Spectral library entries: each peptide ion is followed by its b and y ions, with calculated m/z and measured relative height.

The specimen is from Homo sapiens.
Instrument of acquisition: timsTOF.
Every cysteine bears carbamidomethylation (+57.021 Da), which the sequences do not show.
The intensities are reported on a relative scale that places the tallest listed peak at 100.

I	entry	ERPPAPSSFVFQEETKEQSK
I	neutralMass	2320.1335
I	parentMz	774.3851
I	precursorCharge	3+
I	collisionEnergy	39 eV
#Mass;Abundance;label
286.1510;20;b2
324.6768;80;b6^2
534.7773;15;b10^2
627.3041;100;y10^2
676.8383;47;y11^2
720.3887;44;y6
822.4105;19;b8
849.4312;18;y7
978.4738;32;y8
1352.6692;29;y11

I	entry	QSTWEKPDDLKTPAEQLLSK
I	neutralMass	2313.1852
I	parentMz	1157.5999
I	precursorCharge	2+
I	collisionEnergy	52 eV
#Mass;Abundance;label
503.2249;100;b4
588.3715;60;y5
717.4141;59;y6
760.3624;42;b6
885.5040;77;y8
986.5517;46;y9

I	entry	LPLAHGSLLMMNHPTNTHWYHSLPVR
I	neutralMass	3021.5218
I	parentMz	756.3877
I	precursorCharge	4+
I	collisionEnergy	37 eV
#Mass;Abundance;label
354.7112;77;y6^2
395.2653;55;b4
436.2429;66;y7^2
484.3242;35;y4
529.2825;45;y8^2
532.3242;78;b5
571.3562;48;y5
589.3456;59;b6
705.3573;51;y11^2
708.4152;38;y6
755.8811;59;y12^2
756.8943;57;b14^2
804.4075;63;y13^2
871.4785;45;y7
872.9370;91;y14^2
902.5458;25;b9
914.9635;100;b17^2
929.9584;88;y15^2
1033.5863;44;b10
1057.5577;42;y8
1246.1097;37;y21^2

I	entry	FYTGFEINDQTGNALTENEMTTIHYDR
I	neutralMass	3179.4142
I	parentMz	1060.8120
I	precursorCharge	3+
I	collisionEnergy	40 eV
#Mass;Abundance;label
453.2092;61;y3
469.2082;29;b4
590.2681;35;y4
745.3192;46;b6
858.4033;47;b7
932.9283;100;y16^2
972.4462;15;b8
983.4522;53;y17^2
1087.4731;48;b9
1104.9950;63;y19^2
1162.0164;7;y20^2
1283.0797;6;y22^2
1356.6139;30;y23^2